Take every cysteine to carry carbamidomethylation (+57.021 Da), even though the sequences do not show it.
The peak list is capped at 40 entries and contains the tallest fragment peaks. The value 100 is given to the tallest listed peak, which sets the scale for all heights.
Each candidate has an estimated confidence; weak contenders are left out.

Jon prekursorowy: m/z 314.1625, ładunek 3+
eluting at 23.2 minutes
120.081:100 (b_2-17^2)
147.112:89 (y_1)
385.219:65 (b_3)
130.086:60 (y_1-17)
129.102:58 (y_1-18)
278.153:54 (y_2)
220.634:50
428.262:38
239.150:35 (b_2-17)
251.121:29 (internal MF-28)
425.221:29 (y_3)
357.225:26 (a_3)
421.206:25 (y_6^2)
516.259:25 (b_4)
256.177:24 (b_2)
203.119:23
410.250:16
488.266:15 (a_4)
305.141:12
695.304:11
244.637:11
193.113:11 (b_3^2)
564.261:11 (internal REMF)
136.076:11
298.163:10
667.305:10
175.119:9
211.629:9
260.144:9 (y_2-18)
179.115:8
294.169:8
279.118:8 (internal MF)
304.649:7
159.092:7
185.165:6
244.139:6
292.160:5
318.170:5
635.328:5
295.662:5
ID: VREMFMK, near certain
Molecular formula: C41H69N11O10S2
Theoretical neutral mass: 939.4670 Da
Matched intensity: 71%
Bonds covered: 6 of 6
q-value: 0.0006
Order taken from the database: none

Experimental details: Species listed for the study: Homo sapiens and Mus musculus. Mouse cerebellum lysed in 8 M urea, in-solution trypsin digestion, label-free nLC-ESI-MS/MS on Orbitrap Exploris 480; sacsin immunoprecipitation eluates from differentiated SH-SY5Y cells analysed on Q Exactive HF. Sample conditions: strain: C57BL/6; material: cerebellum; genotype: wild type; extract: whole tissue lysate (8 M urea); method: Orbitrap Exploris 480. Cleavage enzyme: trypsin. Fragmentation used: HCD.